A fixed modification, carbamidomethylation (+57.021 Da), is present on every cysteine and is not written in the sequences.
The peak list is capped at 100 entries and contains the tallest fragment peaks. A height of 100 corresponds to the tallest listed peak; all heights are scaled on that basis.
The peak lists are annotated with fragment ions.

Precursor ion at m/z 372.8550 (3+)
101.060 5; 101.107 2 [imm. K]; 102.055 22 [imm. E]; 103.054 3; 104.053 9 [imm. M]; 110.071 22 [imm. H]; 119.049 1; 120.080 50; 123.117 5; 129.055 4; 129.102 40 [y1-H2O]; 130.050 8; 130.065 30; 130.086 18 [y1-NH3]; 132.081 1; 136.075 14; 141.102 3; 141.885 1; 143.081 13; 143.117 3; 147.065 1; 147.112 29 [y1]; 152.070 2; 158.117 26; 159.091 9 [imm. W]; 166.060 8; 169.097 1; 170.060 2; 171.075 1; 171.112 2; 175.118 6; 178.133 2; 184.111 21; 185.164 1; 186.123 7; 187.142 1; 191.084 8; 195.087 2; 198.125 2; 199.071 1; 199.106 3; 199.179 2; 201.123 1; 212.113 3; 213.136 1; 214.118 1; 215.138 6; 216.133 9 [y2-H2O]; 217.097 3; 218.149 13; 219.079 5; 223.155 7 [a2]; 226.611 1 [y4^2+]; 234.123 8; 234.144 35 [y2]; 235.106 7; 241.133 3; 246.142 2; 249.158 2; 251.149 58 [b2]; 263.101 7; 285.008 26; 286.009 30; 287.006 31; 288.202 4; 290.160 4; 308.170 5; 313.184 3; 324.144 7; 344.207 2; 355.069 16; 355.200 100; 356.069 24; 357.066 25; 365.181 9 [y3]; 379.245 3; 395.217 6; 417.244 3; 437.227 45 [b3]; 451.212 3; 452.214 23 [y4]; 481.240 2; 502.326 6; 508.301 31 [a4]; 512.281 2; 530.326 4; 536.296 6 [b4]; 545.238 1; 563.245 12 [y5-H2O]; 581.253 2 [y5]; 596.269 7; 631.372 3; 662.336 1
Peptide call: LHWVESMSK (55%) / LHWVEAM(ox)SK (45%)
Another sequence also explains some of the peaks.
Neutral mass: 1115.543 Da

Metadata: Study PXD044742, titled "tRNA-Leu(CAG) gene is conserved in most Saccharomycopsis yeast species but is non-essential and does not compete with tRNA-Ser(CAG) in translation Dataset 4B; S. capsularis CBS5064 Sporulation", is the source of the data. The sample originates from Saccharomycopsis capsularis. Experimental condition: strain: CBS 5064; material: cells; treatment: sporulation conditions; medium: YM agar; time: 24 days at 25 °C. Digested with trypsin. Instrument of acquisition: Q Exactive. Fragment m/z values are singly charged equivalents where a charge could be assigned, and as recorded otherwise.